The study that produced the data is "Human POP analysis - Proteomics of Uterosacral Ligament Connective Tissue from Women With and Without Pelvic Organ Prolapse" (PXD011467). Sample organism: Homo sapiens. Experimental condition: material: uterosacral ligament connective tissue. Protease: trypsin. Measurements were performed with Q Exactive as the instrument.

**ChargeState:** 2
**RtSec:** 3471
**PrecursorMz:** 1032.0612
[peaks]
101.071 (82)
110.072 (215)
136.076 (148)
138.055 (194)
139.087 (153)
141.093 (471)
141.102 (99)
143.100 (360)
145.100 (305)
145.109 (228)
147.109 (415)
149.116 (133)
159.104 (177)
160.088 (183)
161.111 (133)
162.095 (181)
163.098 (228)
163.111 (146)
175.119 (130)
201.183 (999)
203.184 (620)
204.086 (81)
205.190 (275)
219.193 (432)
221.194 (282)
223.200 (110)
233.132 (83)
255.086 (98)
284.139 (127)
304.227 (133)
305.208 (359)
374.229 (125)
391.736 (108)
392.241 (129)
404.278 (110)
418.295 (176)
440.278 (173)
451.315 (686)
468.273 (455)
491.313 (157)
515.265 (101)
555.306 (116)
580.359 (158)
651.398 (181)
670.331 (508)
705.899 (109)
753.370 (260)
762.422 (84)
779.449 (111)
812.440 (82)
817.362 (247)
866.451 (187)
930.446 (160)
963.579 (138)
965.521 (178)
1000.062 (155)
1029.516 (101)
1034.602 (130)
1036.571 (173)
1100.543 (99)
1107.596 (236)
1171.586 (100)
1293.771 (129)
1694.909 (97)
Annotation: 451.315 y(1) +K(+304.21); 580.359 y(2) +E; 651.398 y(3) +A; 779.449 y(4) +Q; 963.579 y(6) +AI; 1034.602 y(7) +A; 468.273 b(1) +(+304.21)-Y; 555.306 b(2) +S; 670.331 b(3) +D; 817.362 b(4) +M(+15.99); 930.446 b(5) +I; 1029.516 b(6) +V; 1100.543 b(7) +A; 1171.586 b(8) +A; 762.422 y(4)-NH3; 753.370 b(4)-CH4SO; 866.451 b(5)-CH4SO; 965.521 b(6)-CH4SO; 1107.596 b(8)-CH4SO; 440.278 a(1); 1000.062 parent-CH4SO^2; 101.071 imm. Q; 136.076 imm. Y; 305.208 whole tag
Proposed peptide: (+304.21)-YSDM(+15.99)IVAAIQAEK(+304.21)
Confidence in the match: confident, 99%
Also possible: none close
Modified residues: an iTRAQ 8-plex tag on the N-terminus, oxidation on M4 and an iTRAQ 8-plex tag on K13
Calculated monoisotopic mass: 2062.1230 Da
Precursor error: -7.3 ppm
Share of listed intensity explained: 37%
Taxon: Homo sapiens
Observed mass: 2062.108 Da
Order taken from the database: none